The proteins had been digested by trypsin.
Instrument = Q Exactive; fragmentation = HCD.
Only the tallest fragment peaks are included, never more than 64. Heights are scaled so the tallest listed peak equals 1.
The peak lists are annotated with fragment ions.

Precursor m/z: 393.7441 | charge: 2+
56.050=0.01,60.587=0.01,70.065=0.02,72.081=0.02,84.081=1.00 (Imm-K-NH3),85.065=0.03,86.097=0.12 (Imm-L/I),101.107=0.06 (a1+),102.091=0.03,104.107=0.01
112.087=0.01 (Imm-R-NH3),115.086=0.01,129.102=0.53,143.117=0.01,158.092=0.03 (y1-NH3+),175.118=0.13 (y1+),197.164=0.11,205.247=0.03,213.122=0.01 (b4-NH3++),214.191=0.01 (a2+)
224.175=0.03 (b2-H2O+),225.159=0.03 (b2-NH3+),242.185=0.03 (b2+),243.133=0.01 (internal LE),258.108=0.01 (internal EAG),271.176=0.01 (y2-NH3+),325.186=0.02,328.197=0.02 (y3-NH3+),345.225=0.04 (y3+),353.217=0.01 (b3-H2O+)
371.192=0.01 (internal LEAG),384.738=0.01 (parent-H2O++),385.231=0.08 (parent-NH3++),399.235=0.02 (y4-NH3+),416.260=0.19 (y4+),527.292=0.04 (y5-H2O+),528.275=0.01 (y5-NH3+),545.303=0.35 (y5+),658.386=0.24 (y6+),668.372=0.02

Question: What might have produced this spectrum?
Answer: KLEAGIR
ID confidence: very strong